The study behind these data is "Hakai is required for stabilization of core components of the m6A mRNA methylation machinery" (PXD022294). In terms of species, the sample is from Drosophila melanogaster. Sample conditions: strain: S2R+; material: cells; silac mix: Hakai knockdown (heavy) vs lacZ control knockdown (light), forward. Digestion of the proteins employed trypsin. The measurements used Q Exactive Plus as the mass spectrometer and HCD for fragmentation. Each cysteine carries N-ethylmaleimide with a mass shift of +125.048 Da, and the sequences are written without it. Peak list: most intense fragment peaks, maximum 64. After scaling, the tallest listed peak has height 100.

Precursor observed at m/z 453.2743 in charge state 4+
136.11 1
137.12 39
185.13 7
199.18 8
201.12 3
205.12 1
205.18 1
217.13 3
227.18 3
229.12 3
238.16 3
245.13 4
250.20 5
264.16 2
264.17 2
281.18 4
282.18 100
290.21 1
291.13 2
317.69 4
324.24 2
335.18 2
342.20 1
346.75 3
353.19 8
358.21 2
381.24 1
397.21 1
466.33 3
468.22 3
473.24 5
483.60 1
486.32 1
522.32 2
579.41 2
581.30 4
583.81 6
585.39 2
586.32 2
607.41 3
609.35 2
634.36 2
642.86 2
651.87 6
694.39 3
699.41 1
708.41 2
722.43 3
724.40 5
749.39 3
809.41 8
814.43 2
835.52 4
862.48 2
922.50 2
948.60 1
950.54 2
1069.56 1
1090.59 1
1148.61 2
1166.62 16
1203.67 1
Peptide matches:
#1 ILK[Label:13C(6)15N(2)]PFIDLLDTK[Label:13C(6)15N(2)]DPR[Label:13C(6)15N(4)] (0.99)
Modified residues: a heavy SILAC label on K3, a heavy SILAC label on K12 and a heavy SILAC label on R15
Elemental formula: C65[13C]18H138N12[15N]8O23
Cleavages seen: 11 of 14
Taxon: Drosophila melanogaster
Precursor neutral mass: 1809.068 Da
Order not fixed by the main ion series: P4-F5, T11-K12
Interpreted peaks:
m/z 185.13: y1
m/z 199.18: a2
m/z 201.12: internal ID-CO
m/z 217.13: internal PF-CO
m/z 227.18: b2
m/z 229.12: internal ID
m/z 238.16: internal TK[Label:13C(6)15N(2)]
m/z 245.13: internal PF
m/z 250.20: internal LK[Label:13C(6)15N(2)]
m/z 264.17: y2-H2O
m/z 282.18: y2
m/z 317.69: y5++
m/z 335.18: internal DTK[Label:13C(6)15N(2)]-H2O
m/z 342.20: internal IDL
m/z 353.19: internal DTK[Label:13C(6)15N(2)]
m/z 358.21: internal PFI
m/z 381.24: internal K[Label:13C(6)15N(2)]PF
m/z 397.21: y3
m/z 468.22: internal DTK[Label:13C(6)15N(2)]D
m/z 473.24: internal PFID
m/z 579.41: a5
m/z 586.32: internal PFIDL
m/z 607.41: b5
m/z 634.36: y5
m/z 699.41: internal PFIDLL
m/z 724.40: y12++
m/z 749.39: y6
m/z 835.52: b7
m/z 862.48: y7
m/z 948.60: b8
m/z 1090.59: y9
m/z 1203.67: y10